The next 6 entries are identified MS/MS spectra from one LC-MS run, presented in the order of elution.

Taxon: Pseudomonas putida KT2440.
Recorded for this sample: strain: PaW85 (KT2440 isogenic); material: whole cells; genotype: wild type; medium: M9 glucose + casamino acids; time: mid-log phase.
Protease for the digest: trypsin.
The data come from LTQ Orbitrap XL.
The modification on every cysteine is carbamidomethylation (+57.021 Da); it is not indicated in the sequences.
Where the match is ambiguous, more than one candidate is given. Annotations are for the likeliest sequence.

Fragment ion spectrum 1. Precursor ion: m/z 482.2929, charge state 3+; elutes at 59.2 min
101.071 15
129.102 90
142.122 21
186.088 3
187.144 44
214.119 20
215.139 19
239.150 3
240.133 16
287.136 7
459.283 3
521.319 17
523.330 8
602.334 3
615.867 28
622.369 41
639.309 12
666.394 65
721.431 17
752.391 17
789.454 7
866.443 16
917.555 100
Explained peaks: 521.32 is y(4), 622.37 is y(5) +T, 721.43 is y(6) +V, 917.56 is y(8) +PV, 459.28 is y(8)²⁺, 523.33 is y(9)²⁺ +K, 615.87 is y(11)²⁺ +GQ, 666.39 is y(12)²⁺ +T, 215.14 is b(2) +IT, 129.10 is y(1)-H2O, 187.14 is a(2), 186.09 is internal GQ, 287.14 is internal TGQ, 101.07 is imm Q
Possible identities:
- ITGQKPVVTFARK - confident, 99%
Elemental formula: C66H113N19O17
From protein: Large ribosomal subunit protein uL5 (rplE, Q88QM3)
Residues: 60-72
Organism: Pseudomonas putida

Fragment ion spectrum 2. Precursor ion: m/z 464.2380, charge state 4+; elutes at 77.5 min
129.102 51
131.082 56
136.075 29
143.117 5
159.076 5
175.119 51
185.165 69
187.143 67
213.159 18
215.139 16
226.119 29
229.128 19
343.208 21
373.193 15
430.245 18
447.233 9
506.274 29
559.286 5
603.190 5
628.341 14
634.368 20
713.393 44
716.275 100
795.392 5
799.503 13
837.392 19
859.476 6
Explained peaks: 175.12 is y(1) +R, 343.21 is y(3) +PA, 506.27 is y(4) +Y, 634.37 is y(5) +K, 859.48 is y(7) +PQ, 430.25 is y(7)²⁺, 159.08 is b(2) +SA, 229.13 is y(2)-NH3, 131.08 is a(2), 136.08 is imm Y
Possible identities:
- SAFDSRYPAPQKYPAR - fairly confident, 90%
Elemental formula: C84H124N24O24
From protein: N-succinylarginine dihydrolase (astB, Q88EI5)
Residues: 199-214
Organism: Pseudomonas putida

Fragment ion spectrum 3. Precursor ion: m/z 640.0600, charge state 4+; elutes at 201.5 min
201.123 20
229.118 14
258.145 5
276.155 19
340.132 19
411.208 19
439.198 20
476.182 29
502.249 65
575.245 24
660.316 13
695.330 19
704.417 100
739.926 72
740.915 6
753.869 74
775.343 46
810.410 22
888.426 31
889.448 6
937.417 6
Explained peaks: 276.16 is y(2) +EK, 502.25 is y(4) +PE, 660.32 is y(6) +SA, 775.34 is y(7) +D, 888.43 is y(8) +I, 753.87 is y(13)²⁺, 810.41 is y(14)²⁺ +I, 889.45 is y(16)²⁺ +SA, 476.18 is b(4), 575.25 is b(5) +V, 937.42 is b(9), 258.15 is y(2)-H2O, 695.33 is y(12)-H2O²⁺, 201.12 is internal EV-CO, 229.12 is internal EV
Possible identities:
- VCSEVFGSAIVEFDKIDSAPEEK picked at isotope +1 - fairly confident, 85%
Elemental formula: C112H174N26O40S

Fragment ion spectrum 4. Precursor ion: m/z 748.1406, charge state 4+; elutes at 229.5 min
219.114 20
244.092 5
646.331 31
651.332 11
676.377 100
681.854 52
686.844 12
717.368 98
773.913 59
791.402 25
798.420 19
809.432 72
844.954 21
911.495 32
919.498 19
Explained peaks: 676.38 is y(6), 791.40 is y(7) +D, 919.50 is y(8) +K, 646.33 is y(12)²⁺, 681.85 is y(13)²⁺ +A, 717.37 is y(14)²⁺ +A, 773.91 is y(15)²⁺ +L, 809.43 is y(16)²⁺ +A, 844.95 is y(17)²⁺ +A, 219.11 is b(2) +FA, 798.42 is b(7), 911.50 is b(8) +L, 651.33 is b(11)²⁺ +FDQ, 686.84 is b(12)²⁺ +A, 244.09 is internal DQ
Possible identities:
- FAELSHILFDQAALAAGDSLKDPAAYVR - fairly confident, 90%
Elemental formula: C136H209N35O41
From protein: Chaperone protein HtpG (htpG, Q88FB9)
Residues: 596-623
Organism: Pseudomonas putida

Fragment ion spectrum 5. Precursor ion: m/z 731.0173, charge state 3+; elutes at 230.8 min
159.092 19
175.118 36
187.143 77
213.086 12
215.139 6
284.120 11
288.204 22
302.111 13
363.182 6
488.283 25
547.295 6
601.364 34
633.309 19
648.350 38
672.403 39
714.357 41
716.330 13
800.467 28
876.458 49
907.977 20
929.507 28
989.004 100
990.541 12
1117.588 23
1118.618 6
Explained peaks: 175.12 is y(1) +R, 288.20 is y(2) +L, 488.28 is y(4) +EA, 601.36 is y(5) +L, 672.40 is y(6) +A, 800.47 is y(7) +Q, 929.51 is y(8) +E, 714.36 is y(13)²⁺, 302.11 is b(2) +WD, 633.31 is b(5) +FAL, 213.09 is internal PD, 159.09 is imm W
Possible identities:
- WDFALMPDASQEQALEALR - confident, 99%
Elemental formula: C97H147N25O31S
From protein: Uncharacterized protein (PP_5633, A0A140FWI6)
Residues: 19-37
Organism: Pseudomonas putida

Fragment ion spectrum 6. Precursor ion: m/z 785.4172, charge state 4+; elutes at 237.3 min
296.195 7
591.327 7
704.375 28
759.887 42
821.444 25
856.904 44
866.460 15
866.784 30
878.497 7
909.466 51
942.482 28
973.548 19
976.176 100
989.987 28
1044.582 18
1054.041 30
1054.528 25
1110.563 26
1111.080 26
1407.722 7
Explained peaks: 973.55 is y(8), 1044.58 is y(9) +A, 591.33 is y(10)²⁺ +H, 1407.72 is y(12) +PE, 704.38 is y(12)²⁺, 989.99 is y(17)²⁺, 1054.04 is y(18)²⁺ +K, 1110.56 is y(19)²⁺ +L, 909.47 is y(23)³⁺, 942.48 is y(24)³⁺ +V, 976.18 is y(25)³⁺ +T, 866.46 is b(15)²⁺, 759.89 is y(13)-NH3²⁺, 296.20 is b(3)-H2O
Possible identities:
- VLTVEYTLLKDVNDQPEHAAQMIELLR - fairly confident, 90%
Elemental formula: C139H228N36O44S
From protein: Dual-specificity RNA methyltransferase RlmN (rlmN, Q88PK0)
Residues: 264-290
Organism: Pseudomonas putida